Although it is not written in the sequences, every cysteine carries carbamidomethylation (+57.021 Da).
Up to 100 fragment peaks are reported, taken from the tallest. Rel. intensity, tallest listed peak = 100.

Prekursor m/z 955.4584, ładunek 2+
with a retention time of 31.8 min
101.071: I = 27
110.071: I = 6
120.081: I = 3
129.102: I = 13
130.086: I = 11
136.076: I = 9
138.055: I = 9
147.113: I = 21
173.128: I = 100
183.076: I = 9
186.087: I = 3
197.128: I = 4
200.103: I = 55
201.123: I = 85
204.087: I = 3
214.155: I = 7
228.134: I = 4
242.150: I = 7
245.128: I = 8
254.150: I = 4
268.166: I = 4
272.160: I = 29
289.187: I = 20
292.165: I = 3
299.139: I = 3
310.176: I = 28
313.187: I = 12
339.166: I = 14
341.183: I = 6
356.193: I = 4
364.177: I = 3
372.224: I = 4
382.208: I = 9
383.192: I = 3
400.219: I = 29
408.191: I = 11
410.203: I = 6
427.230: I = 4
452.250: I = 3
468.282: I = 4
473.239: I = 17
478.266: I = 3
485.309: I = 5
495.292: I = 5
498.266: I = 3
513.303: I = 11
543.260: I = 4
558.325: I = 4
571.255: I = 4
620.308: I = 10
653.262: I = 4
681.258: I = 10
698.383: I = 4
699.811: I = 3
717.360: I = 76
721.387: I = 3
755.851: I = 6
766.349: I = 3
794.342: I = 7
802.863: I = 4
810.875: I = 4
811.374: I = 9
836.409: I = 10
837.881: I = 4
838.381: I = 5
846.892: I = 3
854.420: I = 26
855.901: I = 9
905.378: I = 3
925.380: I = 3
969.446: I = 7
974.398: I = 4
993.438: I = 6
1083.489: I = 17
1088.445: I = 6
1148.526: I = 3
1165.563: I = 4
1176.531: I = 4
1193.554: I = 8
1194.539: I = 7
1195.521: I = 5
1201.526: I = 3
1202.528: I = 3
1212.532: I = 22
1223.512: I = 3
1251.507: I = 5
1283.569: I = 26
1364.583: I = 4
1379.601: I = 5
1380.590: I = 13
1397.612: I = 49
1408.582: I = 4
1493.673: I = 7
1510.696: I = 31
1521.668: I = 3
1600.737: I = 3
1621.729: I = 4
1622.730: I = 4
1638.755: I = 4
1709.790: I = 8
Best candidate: SIAQLNAENDHPFYYK (prob. 99%)
Formula: C87H124N22O27
Error: +0.8 ppm
Matched intensity: 80%
Bond coverage: 14 of 15
Protein: Kininogen-1 (Kng1, O08677)
Protein's organism: Mus musculus
Neutral mass: 1908.902 Da
Fragment assignments: 147.113 y1; 310.176 y2; 473.239 y3; 620.308 y4; 717.360 y5; 854.420 y6; 969.446 y7; 1083.489 y8; 1212.532 y9; 1283.569 y10; 1397.612 y11; 1510.696 y12; 755.851 y12(2+); 1638.755 y13; 1709.790 y14; 201.123 b2; 272.160 b3; 400.219 b4; 513.303 b5; 698.383 b7; 1193.554 b11; 1600.737 b14; 129.102 y1-H2O; 130.086 y1-NH3; 292.165 y2-H2O; 1379.601 y11-H2O; 1380.590 y11-NH3; 1493.673 y12-NH3; 1621.729 y13-NH3; 810.875 y13-H2O(2+); 811.374 y13-NH3(2+); 846.892 y14-NH3(2+); 254.150 b3-H2O; 382.208 b4-H2O; 383.192 b4-NH3; 495.292 b5-H2O; 1176.531 b11-NH3; 173.128 a2; 372.224 a4; 485.309 a5; 1165.563 a11; 186.087 internal NA; 200.103 internal AQ; 214.155 internal QL-CO; 228.134 internal LN; 242.150 internal QL; 245.128 internal PF; 313.187 internal IAQ; 356.193 internal QLN; 408.191 internal PFY; 427.230 internal AQLN; 571.255 internal PFYY; 101.071 immonium Q; 110.071 immonium H; 120.081 immonium F; 136.076 immonium Y; 1622.730 y13-NH3 iso1

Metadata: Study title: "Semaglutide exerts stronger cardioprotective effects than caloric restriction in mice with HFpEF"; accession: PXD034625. Derived from Mus musculus. Aged female mice were fed a high-fat diet with angiotensin II infusion to model HFpEF, then treated with semaglutide, vehicle or pair feeding, and compared with chow controls. Left ventricle and plasma proteomes were measured. Recorded for this sample: material: blood plasma. Protein digestion was performed with trypsin. Fragmented using HCD.